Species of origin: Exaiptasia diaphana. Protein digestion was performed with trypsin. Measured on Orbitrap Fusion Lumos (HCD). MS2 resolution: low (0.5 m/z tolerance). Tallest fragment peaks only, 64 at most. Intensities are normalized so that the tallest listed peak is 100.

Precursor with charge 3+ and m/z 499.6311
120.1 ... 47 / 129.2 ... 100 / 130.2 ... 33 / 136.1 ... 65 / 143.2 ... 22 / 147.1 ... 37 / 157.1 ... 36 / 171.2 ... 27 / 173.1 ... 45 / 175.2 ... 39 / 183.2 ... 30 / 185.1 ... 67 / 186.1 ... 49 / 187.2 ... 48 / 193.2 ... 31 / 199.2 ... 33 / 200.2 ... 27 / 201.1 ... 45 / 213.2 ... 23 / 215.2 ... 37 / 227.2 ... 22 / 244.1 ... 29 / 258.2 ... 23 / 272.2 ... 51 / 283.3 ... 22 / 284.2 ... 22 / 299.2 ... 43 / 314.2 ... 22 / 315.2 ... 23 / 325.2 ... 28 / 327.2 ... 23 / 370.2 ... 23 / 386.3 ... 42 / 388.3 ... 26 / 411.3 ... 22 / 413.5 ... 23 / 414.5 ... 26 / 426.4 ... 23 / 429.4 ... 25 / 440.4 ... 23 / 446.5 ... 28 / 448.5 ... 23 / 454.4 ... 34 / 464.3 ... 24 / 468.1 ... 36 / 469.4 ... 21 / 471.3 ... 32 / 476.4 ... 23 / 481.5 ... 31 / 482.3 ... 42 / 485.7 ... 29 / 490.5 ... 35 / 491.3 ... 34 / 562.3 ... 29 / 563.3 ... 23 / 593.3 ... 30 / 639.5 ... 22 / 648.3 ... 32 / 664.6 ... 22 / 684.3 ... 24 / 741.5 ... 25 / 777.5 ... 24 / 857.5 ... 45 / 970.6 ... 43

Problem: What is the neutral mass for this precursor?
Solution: First m/z − 1.00728, then × 3: 1495.871 Da.

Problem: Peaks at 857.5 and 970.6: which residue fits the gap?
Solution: The distance between the peaks is 113.1, which fits the residue mass of leucine or isoleucine (L/I), 113.1.

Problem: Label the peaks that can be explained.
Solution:
147.1  y1 +K
388.3  y4 +GPS
857.5  y8
429.4  y8²⁺
970.6  y9 +I
485.7  y9²⁺
593.3  y11²⁺ +TI
185.1  b2 +IA
414.5  b4 +QT
129.2  y1-H2O
314.2  y3-NH3
482.3  b9-H2O²⁺
157.1  a2
370.2  b7²⁺ or y4-H2O

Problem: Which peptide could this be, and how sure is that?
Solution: IAQTIIVQNKGPSK, probability 99%

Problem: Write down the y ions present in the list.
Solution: y1, y4, y8, y9 and y11.

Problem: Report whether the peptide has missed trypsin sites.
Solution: 1 skipped, after K10.

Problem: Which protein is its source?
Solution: Integrin alpha-2 domain-containing protein (A0A913XS43), residues 543 to 556; number of other genes with the same peptide: 1.

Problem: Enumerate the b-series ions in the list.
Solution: b2 and b4.